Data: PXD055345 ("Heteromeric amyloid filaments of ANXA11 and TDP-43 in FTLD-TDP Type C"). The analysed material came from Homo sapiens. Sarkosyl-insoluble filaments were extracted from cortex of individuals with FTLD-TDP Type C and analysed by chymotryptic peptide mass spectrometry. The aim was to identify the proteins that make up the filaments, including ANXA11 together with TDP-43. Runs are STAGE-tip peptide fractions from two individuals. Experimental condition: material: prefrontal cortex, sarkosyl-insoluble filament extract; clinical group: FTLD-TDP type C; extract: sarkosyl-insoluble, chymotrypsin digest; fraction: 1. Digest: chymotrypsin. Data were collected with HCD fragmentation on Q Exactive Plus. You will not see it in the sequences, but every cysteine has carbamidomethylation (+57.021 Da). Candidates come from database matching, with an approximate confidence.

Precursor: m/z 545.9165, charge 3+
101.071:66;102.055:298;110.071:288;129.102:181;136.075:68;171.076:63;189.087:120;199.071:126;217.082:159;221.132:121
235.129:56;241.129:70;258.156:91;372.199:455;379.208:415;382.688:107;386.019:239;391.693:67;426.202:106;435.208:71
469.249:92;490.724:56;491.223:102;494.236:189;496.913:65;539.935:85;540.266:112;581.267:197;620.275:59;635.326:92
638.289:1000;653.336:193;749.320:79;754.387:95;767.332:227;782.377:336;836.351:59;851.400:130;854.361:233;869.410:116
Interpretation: TRNPPSESEGSDGRF (99%)
Error: -0.5 ppm | Matched intensity: 79% | Bonds covered: 10 of 14 | Source protein: Phosphatidylinositol 5-phosphate 4-kinase type-2 gamma (PIP4K2C, Q8TBX8) | Species: Homo sapiens | Measured neutral mass: 1634.728 Da | Stretches of unproven order: T1-R2, P5-S6, G13-F15
Fragment ions:
101.071:66 ?;102.055:298 immonium E;110.071:288 ?;129.102:181 ?;136.075:68 ?;171.076:63 ?;189.087:120 internal SE-CO;199.071:126 internal SE-H2O;217.082:159 internal SE;221.132:121 ?
235.129:56 b4²⁺;241.129:70 b2-NH3;258.156:91 b2;372.199:455 b3;379.208:415 y3;382.688:107 b7-H2O²⁺;386.019:239 ?;391.693:67 b7²⁺;426.202:106 b8-H2O²⁺;435.208:71 b8²⁺
469.249:92 b4;490.724:56 b9-H2O²⁺;491.223:102 ?;494.236:189 y4;496.913:65 ?;539.935:85 ?;540.266:112 ?;581.267:197 y5;620.275:59 y6-H2O;635.326:92 b6-H2O
638.289:1000 y6;653.336:193 b6;749.320:79 y7-H2O;754.387:95 a7;767.332:227 y7;782.377:336 b7;836.351:59 y8-H2O;851.400:130 b8-H2O;854.361:233 y8;869.410:116 b8